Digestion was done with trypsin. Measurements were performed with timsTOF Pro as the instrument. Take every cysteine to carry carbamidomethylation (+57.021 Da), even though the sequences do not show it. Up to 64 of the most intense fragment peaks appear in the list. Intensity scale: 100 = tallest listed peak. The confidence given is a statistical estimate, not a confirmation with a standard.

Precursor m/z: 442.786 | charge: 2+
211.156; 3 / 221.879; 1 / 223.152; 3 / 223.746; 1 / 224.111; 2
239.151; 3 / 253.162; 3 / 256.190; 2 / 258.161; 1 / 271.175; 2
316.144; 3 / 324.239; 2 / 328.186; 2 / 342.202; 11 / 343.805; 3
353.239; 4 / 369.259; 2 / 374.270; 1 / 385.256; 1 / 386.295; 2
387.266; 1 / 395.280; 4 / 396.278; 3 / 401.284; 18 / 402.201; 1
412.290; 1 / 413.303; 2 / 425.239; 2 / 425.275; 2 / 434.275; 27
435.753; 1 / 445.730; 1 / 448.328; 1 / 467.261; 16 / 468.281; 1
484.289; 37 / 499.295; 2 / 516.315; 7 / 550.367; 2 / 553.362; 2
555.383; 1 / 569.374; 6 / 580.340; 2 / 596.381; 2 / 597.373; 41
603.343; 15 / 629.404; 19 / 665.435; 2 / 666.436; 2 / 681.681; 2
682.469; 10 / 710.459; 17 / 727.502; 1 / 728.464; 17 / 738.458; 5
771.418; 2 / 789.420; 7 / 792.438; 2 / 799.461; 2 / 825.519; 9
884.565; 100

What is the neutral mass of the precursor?
Take the m/z, subtract 1.00728, multiply what remains by 2, and you get 883.557 Da.

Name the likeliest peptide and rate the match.
RVLDLIR
Conf.: almost certain, 99%

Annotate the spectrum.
{"884.57": "prec", "597.37": "b(5)", "484.29": "b(4)", "434.28": "prec-NH3²⁺", "629.40": "y(5)", "401.28": "y(3)", "710.46": "b(6)", "728.46": "y(6)", "467.26": "b(4)-NH3", "342.20": "LDL internal", "516.32": "y(4)", "569.37": "a(5)", "239.15": "b(2)-NH3", "499.30": "y(4)-NH3", "328.19": "VLD internal", "369.26": "b(3)", "580.34": "b(5)-NH3", "271.18": "y(2)-NH3"}

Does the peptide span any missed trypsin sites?
1: after R1.